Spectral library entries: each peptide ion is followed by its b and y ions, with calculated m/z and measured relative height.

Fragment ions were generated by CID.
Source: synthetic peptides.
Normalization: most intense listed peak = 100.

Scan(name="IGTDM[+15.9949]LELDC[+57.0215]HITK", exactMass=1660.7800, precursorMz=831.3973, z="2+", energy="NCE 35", peak_mz=np.array([1515.682,1491.682,1414.634,1390.634,1301.550,1275.607,1164.491,1128.572,1015.488,1004.461,889.434,886.445,776.349,774.855,773.361,758.345,746.345,695.821,658.334,651.279,647.307,638.307,564.790,534.223,508.247,498.303,387.187,361.245,272.160,248.160]), h=np.array([8,1,23,8,12,25,10,46,100,32,4,81,30,67,68,63,35,20,86,14,11,26,5,17,3,23,15,13,5,10]), assignment=["b13","y12","b12","y11","b11","y10","b10","y9","y8","b9","b8","y7","b7","y13²⁺","y6","b13²⁺","y12²⁺","y11²⁺","y5","b11²⁺","b6","y10²⁺","y9²⁺","b5","y8²⁺","y4","b4","y3","b3","y2"])

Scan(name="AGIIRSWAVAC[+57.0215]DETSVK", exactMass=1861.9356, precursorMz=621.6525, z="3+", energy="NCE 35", peak_mz=np.array([1265.583,1185.620,1079.504,1025.589,1008.467,954.552,909.398,896.457,867.946,858.922,855.484,838.361,811.404,809.388,784.446,765.872,754.862,715.348,678.330,676.811,650.827,633.295,593.313,563.304,540.255,513.298,511.335,504.737,477.780,455.203,434.261,428.245,419.684,392.727,355.234,299.687,282.155,256.171,246.181,242.150]), h=np.array([1,1,6,11,16,36,88,4,6,12,50,100,25,14,16,12,13,16,44,5,15,1,37,14,14,62,7,51,64,51,8,26,33,7,1,1,1,1,3,3]), assignment=["y11","b11","y10","b10","y9","b9","y8","y16²⁺","y15²⁺","b16²⁺","b8","y7","y14²⁺","b15²⁺","b7","b14²⁺","y13²⁺","b13²⁺","y6","y12²⁺","b12²⁺","y11²⁺","b11²⁺","y5","y10²⁺","b10²⁺","b5","y9²⁺","b9²⁺","y8²⁺","y4","b8²⁺","y7²⁺","b7²⁺","b4","b6²⁺","y5²⁺","b5²⁺","y2","b3"])

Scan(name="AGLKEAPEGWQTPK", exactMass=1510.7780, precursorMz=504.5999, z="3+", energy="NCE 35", peak_mz=np.array([1142.548,1039.521,942.468,853.441,845.415,796.420,720.878,716.373,692.367,683.344,667.377,659.351,635.825,634.817,584.293,570.325,520.264,507.256,473.272,471.738,427.224,423.211,398.714,370.245,358.690,345.213,334.192,330.179,285.666,244.166,242.150,237.140,173.110,147.113]), h=np.array([1,1,1,21,10,45,9,97,17,16,1,44,14,25,27,100,38,1,71,71,52,1,63,3,59,26,40,16,2,19,4,1,1,1]), assignment=["y10","b10","y8","b9","y7","b8","y13²⁺","y6","y12²⁺","b13²⁺","b7","y5","y11²⁺","b12²⁺","b11²⁺","b6","b10²⁺","y9²⁺","y4","y8²⁺","b9²⁺","y7²⁺","b8²⁺","b4","y6²⁺","y3","b7²⁺","y5²⁺","b6²⁺","y2","b3","y4²⁺","y3²⁺","y1"])

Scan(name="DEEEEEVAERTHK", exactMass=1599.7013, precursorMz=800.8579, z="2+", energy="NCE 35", peak_mz=np.array([1454.603,1356.639,1317.544,1227.596,1216.496,1098.554,1060.395,969.511,931.353,860.316,840.469,761.247,743.344,741.400,727.805,670.363,659.276,632.205,614.302,549.781,541.320,503.162,485.259,385.219,374.119,371.204,284.172,245.077]), h=np.array([17,6,26,10,9,15,8,25,9,10,27,21,100,78,53,34,2,9,28,1,39,11,10,9,12,2,4,6]), assignment=["b12","y11","b11","y10","b10","y9","b9","y8","b8","b7","y7","b6","y12²⁺","y6","b12²⁺","y5","b11²⁺","b5","y10²⁺","y9²⁺","y4","b4","y8²⁺","y3","b3","y6²⁺","y2","b2"])

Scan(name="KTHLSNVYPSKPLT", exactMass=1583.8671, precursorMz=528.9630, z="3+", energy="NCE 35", peak_mz=np.array([1255.679,1218.673,1127.584,1105.589,1040.552,1018.557,943.500,904.514,805.445,780.436,733.412,728.893,681.368,678.370,676.870,642.382,628.343,609.840,567.325,564.296,553.298,545.329,520.780,480.293,452.761,403.226,367.209,330.202,273.168,240.650,230.150,229.652,184.108]), h=np.array([1,1,1,1,1,1,10,1,11,19,7,1,2,1,1,100,1,1,1,1,1,4,1,3,1,5,1,2,1,1,1,1,1]), assignment=["b11","y11","b10","y10","b9","y9","b8","y8","y7","b7","b13²⁺","y13²⁺","b6","y12²⁺","b12²⁺","y6","b11²⁺","y11²⁺","b5","b10²⁺","y10²⁺","y5","b9²⁺","b4","y8²⁺","y7²⁺","b3","y3","y5²⁺","b4²⁺","b2","y4²⁺","b3²⁺"])

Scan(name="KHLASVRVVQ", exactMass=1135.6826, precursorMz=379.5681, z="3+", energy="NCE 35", peak_mz=np.array([891.552,871.536,758.452,687.415,636.383,600.383,537.314,504.801,501.314,495.814,450.282,446.280,436.272,396.746,379.730,345.213,344.211,318.695,300.695,269.161,266.161,251.161,246.145,225.645,190.126,147.076]), h=np.array([1,1,1,5,1,2,2,23,8,100,8,12,3,8,1,4,6,5,5,2,4,3,4,8,1,22]), assignment=["b8","y8","y7","y6","b6","y5","b5","y9²⁺","y4","b9²⁺","b4","b8²⁺","y8²⁺","b7²⁺","y7²⁺","y3","y6²⁺","b6²⁺","y5²⁺","b5²⁺","b2","y4²⁺","y2","b4²⁺","b3²⁺","y1"])